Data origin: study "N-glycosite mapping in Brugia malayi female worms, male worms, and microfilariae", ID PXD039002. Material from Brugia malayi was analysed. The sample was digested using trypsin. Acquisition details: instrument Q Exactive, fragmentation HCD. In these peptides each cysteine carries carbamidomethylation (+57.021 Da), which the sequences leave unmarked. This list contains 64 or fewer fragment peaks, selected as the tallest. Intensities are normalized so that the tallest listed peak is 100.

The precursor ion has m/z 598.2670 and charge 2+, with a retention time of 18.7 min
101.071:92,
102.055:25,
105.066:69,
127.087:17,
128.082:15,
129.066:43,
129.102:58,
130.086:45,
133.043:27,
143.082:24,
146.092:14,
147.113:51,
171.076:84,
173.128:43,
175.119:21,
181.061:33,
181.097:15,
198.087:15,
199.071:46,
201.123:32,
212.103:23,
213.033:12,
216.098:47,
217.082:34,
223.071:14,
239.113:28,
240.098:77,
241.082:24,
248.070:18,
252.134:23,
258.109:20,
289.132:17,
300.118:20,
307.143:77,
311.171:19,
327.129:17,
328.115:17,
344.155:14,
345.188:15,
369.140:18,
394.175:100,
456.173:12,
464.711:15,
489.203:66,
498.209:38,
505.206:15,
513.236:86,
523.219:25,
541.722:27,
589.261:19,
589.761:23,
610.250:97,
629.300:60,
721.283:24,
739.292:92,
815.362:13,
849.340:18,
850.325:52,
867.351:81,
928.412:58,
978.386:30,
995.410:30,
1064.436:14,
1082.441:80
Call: ISQQESESCK
ID confidence: 0.99
Competing matches: none found
Calculated mass: 1194.5187 Da
Bond coverage: 9 of 9
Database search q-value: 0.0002
Protein: ATP-dependent 6-phosphofructokinase (Bm8557, A0A0H5S2N9)
Position in protein: 214-223
What each peak is: 101.071 is imm. Q; 102.055 is imm. E; 129.102 is y(1)-H2O+; 130.086 is y(1)-NH3+; 133.043 is imm. C(cam); 147.113 is y(1)+; 173.128 is a(2)+; 198.087 is int SQ-H2O; 199.071 is int ES-H2O; 201.123 is b(2)+; 216.098 is int SQ; 217.082 is int ES; 240.098 is int QE-H2O; 248.070 is int SC; 258.109 is int QE; 289.132 is y(2)-H2O+; 307.143 is y(2)+; 311.171 is b(3)-H2O+; 344.155 is int SQQ; 394.175 is y(3)+; 489.203 is y(8)-H2O++; 498.209 is y(8)++; 505.206 is y(4)-H2O+; 523.219 is y(4)+; 541.722 is y(9)++; 589.261 is precursor-H2O++; 589.761 is precursor-H2O++ isotope; 610.250 is y(5)+; 721.283 is y(6)-H2O+; 739.292 is y(6)+; 849.340 is y(7)-H2O+; 850.325 is y(7)-NH3+; 867.351 is y(7)+; 978.386 is y(8)-NH3+; 995.410 is y(8)+; 1064.436 is y(9)-H2O+; 1082.441 is y(9)+